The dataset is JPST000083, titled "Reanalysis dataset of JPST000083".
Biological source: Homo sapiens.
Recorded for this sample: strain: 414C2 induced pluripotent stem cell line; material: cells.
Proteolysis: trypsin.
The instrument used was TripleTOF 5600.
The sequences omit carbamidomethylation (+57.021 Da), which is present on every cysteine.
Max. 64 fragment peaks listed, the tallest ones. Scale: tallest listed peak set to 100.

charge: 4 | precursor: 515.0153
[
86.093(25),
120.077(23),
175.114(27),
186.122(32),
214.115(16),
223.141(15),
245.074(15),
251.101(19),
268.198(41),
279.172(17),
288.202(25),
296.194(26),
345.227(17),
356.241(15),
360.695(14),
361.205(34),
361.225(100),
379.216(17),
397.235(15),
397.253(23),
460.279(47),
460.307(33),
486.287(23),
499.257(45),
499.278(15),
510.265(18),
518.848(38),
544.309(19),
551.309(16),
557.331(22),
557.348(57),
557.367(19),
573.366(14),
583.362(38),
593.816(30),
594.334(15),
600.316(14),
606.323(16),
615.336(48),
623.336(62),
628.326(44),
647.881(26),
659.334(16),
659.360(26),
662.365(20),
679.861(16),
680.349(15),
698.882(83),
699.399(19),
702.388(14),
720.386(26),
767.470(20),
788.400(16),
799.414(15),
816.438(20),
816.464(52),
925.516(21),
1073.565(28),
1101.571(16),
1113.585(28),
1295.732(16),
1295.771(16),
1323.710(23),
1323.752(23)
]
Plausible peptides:
- RQVDEAEEEIERLDGLR, 90%
Modified residues: none
Calculated mass: 2056.0185 Da
Precursor mass error: +6.6 ppm
Intensity explained: 14%
Cleavages seen: 6 of 16
Source protein: Cingulin (CGN, Q9P2M7)
Protein's organism: Homo sapiens
Measured neutral mass: 2056.032 Da
Residues the ladder does not order: R1-D4, E5-A6, I10-D14, L16-R17
Ion assignments: immonium L/I (86.09), y2 (288.20), y3 (345.23), a3 (356.24), y8++ (486.29), b4 (499.26), y10-H2O++ (606.32), y10++ (615.34), y11++ (679.86)